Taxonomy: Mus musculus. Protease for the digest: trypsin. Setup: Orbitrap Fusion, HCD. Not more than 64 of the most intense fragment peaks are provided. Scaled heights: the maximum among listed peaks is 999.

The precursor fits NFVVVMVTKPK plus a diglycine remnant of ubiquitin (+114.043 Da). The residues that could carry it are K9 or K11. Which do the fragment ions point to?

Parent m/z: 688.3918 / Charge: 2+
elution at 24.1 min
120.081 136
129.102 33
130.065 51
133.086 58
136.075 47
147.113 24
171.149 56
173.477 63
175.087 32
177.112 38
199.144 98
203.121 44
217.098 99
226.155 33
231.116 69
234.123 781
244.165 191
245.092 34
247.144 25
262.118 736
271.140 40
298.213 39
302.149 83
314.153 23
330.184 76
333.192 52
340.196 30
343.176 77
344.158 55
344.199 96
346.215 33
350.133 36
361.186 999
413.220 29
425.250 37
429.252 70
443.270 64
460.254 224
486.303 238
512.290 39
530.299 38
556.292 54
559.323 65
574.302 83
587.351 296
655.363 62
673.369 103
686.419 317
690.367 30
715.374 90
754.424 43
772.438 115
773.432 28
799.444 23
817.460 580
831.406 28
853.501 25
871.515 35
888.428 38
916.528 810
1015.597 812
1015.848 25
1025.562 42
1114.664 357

NFVVVMVTK(gg)PK, with K9 as the site. The evidence from y1 at 147.113 and y2 at 244.165 fits K9 and not K11.

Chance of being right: 0.99
Assignments: 147.11 is y1 +K, 244.17 is y2 +P, 486.30 is y3 +K(gg), 587.35 is y4 +T, 686.42 is y5 +V, 817.46 is y6 +M, 916.53 is y7 +V, 1015.60 is y8 +V, 1114.66 is y9 +V, 262.12 is b2 +NF, 361.19 is b3 +V, 460.25 is b4 +V, 559.32 is b5 +V, 690.37 is b6 +M, 129.10 is y1-H2O, 226.16 is y2-H2O, 799.44 is y6-H2O, 245.09 is b2-NH3, 343.18 is b3-H2O, 344.16 is b3-NH3, 234.12 is a2, 333.19 is a3, 171.15 is int(VV-CO), 199.14 is int(VV), 203.12 is int(VM-CO), 231.12 is int(VM), 247.14 is int(FV), 298.21 is int(VVV), 330.18 is int(VVM), 340.20 is int(K(gg)P), 346.22 is int(FVV), 429.25 is int(VVVM), 574.30 is int(MVTK(gg)), 120.08 is Imm-F